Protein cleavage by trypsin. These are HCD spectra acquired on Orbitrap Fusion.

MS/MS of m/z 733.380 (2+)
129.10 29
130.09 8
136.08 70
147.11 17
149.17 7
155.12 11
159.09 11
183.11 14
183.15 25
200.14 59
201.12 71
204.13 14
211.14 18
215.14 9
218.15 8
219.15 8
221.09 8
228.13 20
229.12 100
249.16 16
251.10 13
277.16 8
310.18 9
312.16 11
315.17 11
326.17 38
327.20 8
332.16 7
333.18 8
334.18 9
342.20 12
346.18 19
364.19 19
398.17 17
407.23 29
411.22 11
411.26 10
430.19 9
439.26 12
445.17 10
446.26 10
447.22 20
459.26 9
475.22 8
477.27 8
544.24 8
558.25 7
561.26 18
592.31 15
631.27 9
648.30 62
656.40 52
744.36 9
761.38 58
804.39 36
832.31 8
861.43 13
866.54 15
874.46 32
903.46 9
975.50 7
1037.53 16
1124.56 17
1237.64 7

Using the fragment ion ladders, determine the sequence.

The precursor at m/z 733.380, charge 2+, has a neutral mass of 1464.745 Da.

Series: y; read from: C-terminus; start: water plus a proton (19.018):
y1 147.11: +128.09 = K
y2 204.13: +57.02 = G
y3 333.18: +129.05 = E
y4 447.22: +114.04 = N
y5 561.26: +114.04 = N
y6 648.30: +87.04 = S
y7 761.38: +113.08 = L/I
y8 874.46: +113.08 = L/I
y9 1037.53: +163.07 = Y
y10 1124.56: +87.03 = S
y11 1237.64: +113.08 = L/I
From: last y ion; to: whole peptide (MH+); difference: 228.11 = perhaps D + L/I, or E + V, or M + P (order unknown)

Take a proton (1.007) as the start and read the b series from the N-terminus:
b2 229.12: +228.11 = perhaps D + L/I, or E + V, or M + P (order unknown)
b3 342.20: +113.08 = L/I

Result: (228.11 Da)LSYLLSNNEGK, incomplete where a mass is shown. I and L are not distinguished.

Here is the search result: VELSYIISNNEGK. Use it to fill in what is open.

VE weighs 228.111, for the gap of 228.11.
Whole peptide: calculated 1464.746 Da, measured 1464.745.

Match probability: 99%
Peaks accounted for: 129.10 (y1-H2O), 130.09 (y1-NH3), 136.08 (Imm-Y), 147.11 (y1), 201.12 (a2), 204.13 (y2), 229.12 (b2), 249.16 (int. YI-CO), 251.10 (int. SY), 277.16 (int. YI), 315.17 (y3-H2O), 333.18 (y3), 342.20 (b3), 346.18 (int. LSY-H2O), 364.19 (int. LSY), 411.22 (b4-H2O), 430.19 (y4-NH3), 445.17 (int. SNNE), 447.22 (y4), 477.27 (int. LSYI), 544.24 (y5-NH3), 561.26 (y5), 631.27 (y6-NH3), 648.30 (y6), 744.36 (y7-NH3), 761.38 (y7), 874.46 (y8), 1037.53 (y9), 1124.56 (y10), 1237.64 (y11)
Probable second peptide in the scan: GVYGLAVPDANPYK, charge 2, m/z 732.38; its peaks: 310.18 (y2), 407.23 (y3), 592.31 (y5), 804.39 (y7), 903.46 (y8)